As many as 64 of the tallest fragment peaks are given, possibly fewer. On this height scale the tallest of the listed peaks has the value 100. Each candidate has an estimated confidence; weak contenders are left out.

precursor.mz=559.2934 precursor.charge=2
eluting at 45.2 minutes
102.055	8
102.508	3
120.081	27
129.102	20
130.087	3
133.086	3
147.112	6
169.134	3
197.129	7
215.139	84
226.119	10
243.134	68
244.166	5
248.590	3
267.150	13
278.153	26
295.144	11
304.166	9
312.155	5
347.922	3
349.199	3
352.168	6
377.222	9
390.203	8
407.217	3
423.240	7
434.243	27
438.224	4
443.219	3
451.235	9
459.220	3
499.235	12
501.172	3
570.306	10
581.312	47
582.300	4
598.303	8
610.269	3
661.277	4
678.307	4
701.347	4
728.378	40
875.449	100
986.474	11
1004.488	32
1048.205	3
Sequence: LEFFFGVMK (firm, 99%)
Modified residues: none
Elemental formula: C56H80N10O12S
Theoretical neutral mass: 1116.5678 Da
Matched intensity: 85%
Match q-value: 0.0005
Protein: YceI family protein (Celly_2528, F0RI64)
Taxon: Cellulophaga lytica
Measured neutral mass: 1116.572 Da
Assignments:
| m/z | ion |
|---|---|
| 147.112 | y1 |
| 278.153 | y2 |
| 377.222 | y3 |
| 434.243 | y4 |
| 581.312 | y5 |
| 728.378 | y6 |
| 875.449 | y7 |
| 438.224 | y7++ |
| 1004.488 | y8 |
| 243.134 | b2 |
| 390.203 | b3 |
| 129.102 | y1-H2O |
| 130.087 | y1-NH3 |
| 986.474 | y8-H2O |
| 215.139 | a2 |
| 267.150 | int. FF-CO |
| 295.144 | int. FF |
| 304.166 | int. FGV |
| 352.168 | int. FFG |
| 451.235 | int. FFGV |
| 499.235 | int. FFFG |
| 102.055 | E immonium |
| 120.081 | F immonium |

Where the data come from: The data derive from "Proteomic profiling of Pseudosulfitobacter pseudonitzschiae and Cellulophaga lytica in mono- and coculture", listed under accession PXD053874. The study's record names Cellulophaga lytica and Pseudosulfitobacter pseudonitzschiae. Sample conditions: material: cells from agar colonies; medium: RMAR agar (1.2% agar). Protein cleavage by trypsin. Precursors were fragmented using HCD; instrument: Orbitrap Exploris 480.